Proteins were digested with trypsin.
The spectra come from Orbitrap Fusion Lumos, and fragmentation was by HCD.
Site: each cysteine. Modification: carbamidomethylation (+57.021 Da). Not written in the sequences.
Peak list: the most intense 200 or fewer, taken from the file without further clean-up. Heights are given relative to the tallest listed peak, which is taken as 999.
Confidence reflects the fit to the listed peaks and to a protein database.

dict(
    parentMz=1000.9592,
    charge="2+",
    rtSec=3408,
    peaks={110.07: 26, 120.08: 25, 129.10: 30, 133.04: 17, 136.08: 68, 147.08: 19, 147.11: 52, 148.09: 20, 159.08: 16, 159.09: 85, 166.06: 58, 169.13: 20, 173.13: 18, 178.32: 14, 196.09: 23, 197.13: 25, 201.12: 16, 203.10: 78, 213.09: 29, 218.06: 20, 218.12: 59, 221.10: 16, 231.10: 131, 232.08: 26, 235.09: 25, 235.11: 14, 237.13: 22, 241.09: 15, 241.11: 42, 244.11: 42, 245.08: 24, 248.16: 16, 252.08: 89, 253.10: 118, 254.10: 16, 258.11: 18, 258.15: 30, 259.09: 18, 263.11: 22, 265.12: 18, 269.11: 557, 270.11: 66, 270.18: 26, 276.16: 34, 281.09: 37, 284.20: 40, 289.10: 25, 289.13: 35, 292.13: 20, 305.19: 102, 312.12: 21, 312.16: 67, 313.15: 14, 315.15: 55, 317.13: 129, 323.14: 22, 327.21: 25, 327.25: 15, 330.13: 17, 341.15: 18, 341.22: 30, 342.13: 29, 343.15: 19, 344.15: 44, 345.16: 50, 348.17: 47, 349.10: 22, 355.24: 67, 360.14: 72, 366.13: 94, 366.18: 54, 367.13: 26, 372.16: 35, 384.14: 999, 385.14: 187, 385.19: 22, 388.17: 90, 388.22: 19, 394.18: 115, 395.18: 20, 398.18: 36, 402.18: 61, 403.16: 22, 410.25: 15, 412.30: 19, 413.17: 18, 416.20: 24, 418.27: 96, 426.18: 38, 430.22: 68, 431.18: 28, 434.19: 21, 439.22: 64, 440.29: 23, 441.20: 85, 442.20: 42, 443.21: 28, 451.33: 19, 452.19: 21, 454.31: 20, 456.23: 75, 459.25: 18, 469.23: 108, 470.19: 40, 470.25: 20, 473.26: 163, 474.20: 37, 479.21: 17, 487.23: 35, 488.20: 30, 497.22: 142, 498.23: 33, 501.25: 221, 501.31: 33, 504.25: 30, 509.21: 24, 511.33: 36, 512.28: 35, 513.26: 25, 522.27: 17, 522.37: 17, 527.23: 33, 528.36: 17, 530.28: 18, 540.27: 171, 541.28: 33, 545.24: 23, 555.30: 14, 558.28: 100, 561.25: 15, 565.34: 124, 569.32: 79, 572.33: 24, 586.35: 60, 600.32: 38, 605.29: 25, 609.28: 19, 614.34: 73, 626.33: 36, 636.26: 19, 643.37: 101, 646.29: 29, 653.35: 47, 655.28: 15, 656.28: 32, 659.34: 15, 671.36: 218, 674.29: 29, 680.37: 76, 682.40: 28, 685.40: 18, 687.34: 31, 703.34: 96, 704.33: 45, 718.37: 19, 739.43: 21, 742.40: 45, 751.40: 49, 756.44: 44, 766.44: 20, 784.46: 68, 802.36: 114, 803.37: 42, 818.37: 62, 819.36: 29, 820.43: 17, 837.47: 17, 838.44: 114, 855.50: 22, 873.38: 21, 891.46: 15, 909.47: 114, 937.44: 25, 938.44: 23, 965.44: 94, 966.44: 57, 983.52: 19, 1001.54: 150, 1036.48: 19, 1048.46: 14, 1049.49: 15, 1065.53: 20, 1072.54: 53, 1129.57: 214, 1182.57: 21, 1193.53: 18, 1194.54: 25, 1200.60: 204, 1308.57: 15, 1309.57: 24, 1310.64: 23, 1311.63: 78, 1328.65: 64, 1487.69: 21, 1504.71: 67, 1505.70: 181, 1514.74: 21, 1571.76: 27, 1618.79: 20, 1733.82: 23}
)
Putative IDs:
* MHDIPVDEVFDYTYEK: 0.99
Modified residues: none
Elemental formula: C91H129N19O30S
Neutral mass: 1999.904 Da
Assigned peaks: 384.14 [b3], 269.11 [b2], 385.14 [b3 13C], 540.27 [y4], 497.22 [b4], 469.23 [a4], 703.34 [y5], 366.13 [b3-H2O], 965.44 [y7], 441.20 [internal PVDE], 136.08 [immonium Y], 1504.71 [y12], 312.16 [internal PVD], 270.11 [b2 13C], 439.22 [y3], 818.37 [y6], 966.44 [y7 13C], 366.18 [internal HDI], 147.11 [y1], 344.15 [internal VDE], 442.20 [internal PVDE 13C], 241.11 [a2], 276.16 [y2], 498.23 [b4 13C], 541.28 [y4 13C], 687.34 [internal PVDEVF], 258.15 [y2-H2O], 129.10 [y1-H2O], 110.07 [immonium H], 367.13 [b3-H2O 13C], 120.08 [immonium F], 522.27 [y4-H2O], 479.21 [b4-H2O], 1308.57 [y10]